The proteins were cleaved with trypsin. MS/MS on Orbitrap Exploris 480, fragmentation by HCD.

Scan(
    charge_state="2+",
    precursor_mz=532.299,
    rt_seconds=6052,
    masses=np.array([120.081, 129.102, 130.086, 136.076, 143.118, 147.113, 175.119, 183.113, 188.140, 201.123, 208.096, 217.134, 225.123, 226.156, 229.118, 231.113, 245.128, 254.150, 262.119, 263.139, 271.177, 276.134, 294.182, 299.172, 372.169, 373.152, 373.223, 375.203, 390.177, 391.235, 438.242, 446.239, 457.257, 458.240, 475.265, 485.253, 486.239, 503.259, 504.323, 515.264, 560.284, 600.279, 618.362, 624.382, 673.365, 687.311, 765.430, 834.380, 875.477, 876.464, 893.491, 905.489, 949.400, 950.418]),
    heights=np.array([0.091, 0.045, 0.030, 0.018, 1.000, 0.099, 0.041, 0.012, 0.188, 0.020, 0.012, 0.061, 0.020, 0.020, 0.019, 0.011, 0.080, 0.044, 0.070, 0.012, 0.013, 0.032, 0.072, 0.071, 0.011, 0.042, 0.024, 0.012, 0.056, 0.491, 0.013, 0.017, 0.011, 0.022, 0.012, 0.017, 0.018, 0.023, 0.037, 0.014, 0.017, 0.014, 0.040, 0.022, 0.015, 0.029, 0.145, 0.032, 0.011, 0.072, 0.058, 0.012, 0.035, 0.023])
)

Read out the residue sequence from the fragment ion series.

With a charge of 2+, the precursor at m/z 532.299 amounts to 1062.583 Da as a neutral molecule.

y ladder as read from the C-terminus, with water plus a proton (19.018) as the base:
y1 147.113: +128.095 = K
y2 294.182: +147.069 = F
y3 391.235: +97.053 = P
y4 504.323: +113.088 = L/I
y5 618.362: +114.039 = N
y6 765.430: +147.068 = F
y7 893.491: +128.061 = Q
From the final y ion to the full peptide (MH+): 170.10 = L/I with the terminal +57.02

b series from the N-terminal end, starting value H+ (1.007):
b 299.172: +298.165 = residues not identified by this step
b 446.239: +147.067 = F
b 560.284: +114.045 = N
b 673.365: +113.081 = L/I
The gap from the last b ion to the whole peptide (MH+, less water) is 372.22, which corresponds to residues not identified by this step

Sequence matched: [Carbamidomethyl]-LQFNIPFK (theoretical mass 1062.586 Da). These steps cannot tell L from I.

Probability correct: 90%
Matched peaks: y1 +K 147.113; y2 +F 294.182; y3 +P 391.235; y4 +I 504.323; y5 +N 618.362; y6 +F 765.430; y7 +Q 893.491; b2 +[Carbamidomethyl]-LQ 299.172; b3 +F 446.239; b4 +N 560.284; b5 +I 673.365; y1-H2O 129.102; y1-NH3 130.086; y3-H2O 373.223; y7-NH3 876.464; a1 143.118; a2 271.177; int PF-CO 217.134; int PF 245.128; int FN 262.119; int QF 276.134; int FNI 375.203; int QFN 390.177; int QFNI 503.259; F immonium 120.081